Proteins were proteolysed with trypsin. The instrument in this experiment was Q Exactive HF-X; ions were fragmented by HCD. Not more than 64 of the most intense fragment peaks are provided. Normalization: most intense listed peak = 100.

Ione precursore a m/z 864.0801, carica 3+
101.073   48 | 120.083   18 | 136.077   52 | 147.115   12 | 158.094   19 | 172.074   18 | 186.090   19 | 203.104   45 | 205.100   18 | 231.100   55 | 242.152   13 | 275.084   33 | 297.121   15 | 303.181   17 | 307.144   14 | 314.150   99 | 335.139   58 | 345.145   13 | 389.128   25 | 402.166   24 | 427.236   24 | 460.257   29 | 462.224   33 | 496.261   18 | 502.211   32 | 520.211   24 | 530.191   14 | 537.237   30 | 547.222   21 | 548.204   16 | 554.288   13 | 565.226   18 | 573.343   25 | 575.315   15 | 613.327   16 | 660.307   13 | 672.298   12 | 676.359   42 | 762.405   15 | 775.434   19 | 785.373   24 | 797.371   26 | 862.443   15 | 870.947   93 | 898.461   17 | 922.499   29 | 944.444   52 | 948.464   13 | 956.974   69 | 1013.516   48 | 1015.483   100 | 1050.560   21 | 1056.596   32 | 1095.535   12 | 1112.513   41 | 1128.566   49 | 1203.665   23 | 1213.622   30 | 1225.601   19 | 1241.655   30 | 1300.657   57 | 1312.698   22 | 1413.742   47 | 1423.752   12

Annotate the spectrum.
immonium Q = 101.073 | immonium F = 120.083 | immonium Y = 136.077 | y1-NH3 = 158.094 | int(NG) = 172.074 | a2 = 203.104 | b2 = 231.100 | y2 = 303.181 | int(NGY) = 335.139 | b3 = 345.145 | b4 = 402.166 | a5 = 537.237 | b5-H2O = 547.222 | b5-NH3 = 548.204 | y4 = 554.288 | b5 = 565.226 | int(PTETAL) = 613.327 | b6-H2O = 660.307 | y6 = 797.371 | y15++ = 870.947 | y7 = 944.444 | y17-NH3++ = 948.464 | y17++ = 956.974 | y18++ = 1013.516 | y8 = 1015.483 | y9 = 1128.566 | y10 = 1241.655 | y11 = 1312.698 | y12 = 1413.742

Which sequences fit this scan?
TENGYIGDPTETALIAFNENHQR, 90%

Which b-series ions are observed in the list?
b2, b3, b4 and b5.

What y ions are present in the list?
y2, y4, y6, y7, y8, y9, y10, y11, y12, y15, y17 and y18.

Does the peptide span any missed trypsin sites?
Missed sites: 0.

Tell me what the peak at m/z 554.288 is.
The ion y4 accounts for m/z 554.288: the last 4 residues (NHQR), charge 1+.